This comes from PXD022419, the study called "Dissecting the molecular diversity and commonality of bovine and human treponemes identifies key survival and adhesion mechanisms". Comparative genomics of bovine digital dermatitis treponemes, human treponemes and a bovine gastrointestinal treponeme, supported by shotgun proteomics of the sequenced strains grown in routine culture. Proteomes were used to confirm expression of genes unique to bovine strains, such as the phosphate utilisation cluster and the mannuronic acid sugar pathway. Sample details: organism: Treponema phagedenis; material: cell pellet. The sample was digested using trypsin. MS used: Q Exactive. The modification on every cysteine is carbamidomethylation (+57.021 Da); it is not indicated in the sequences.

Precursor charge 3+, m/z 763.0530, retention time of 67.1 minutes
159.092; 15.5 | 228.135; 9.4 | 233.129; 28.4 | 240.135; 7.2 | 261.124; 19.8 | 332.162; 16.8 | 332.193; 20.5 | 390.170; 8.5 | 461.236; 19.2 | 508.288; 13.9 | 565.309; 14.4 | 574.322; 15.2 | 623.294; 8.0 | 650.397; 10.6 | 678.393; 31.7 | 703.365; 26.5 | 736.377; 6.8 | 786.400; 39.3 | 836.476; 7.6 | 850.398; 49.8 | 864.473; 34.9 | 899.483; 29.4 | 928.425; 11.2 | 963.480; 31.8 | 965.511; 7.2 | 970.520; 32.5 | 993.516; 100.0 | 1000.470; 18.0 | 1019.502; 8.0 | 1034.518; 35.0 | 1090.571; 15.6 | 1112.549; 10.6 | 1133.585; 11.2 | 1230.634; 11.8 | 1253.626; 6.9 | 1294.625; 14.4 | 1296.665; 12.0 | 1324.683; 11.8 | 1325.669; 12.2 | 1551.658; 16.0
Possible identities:
* GSILHGLWEPYAIM[+15.9949]EIEGQK [very high]
Modified residues: oxidation on M14 | Formula: C104H159N25O31S | Calculated mass: 2286.1355 Da | Bonds covered: 13 of 19 | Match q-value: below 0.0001 | From protein: Putative 5'-nucleotidase (TPHV1_50079, A0A0B7GVV9) | Observed mass: 2286.137 Da
Peak annotations:
immonium W: 159.092
internal PY-28: 233.129
b3-18: 240.135
internal PY: 261.124
internal PYA: 332.162
y3: 332.193
internal IM[+15.9949]E: 390.170
y4: 461.236
b5: 508.288
b6: 565.309
y5: 574.322
a7: 650.397
b7: 678.393
y6: 703.365
y7-64: 786.400
a8: 836.476
y7: 850.398
b8: 864.473
y8-64: 899.483
y8: 963.480
y9-64: 970.520
b9: 993.516
y9: 1034.518
b10: 1090.571
y10-64: 1133.585
y11-64: 1230.634
b11: 1253.626
y11: 1294.625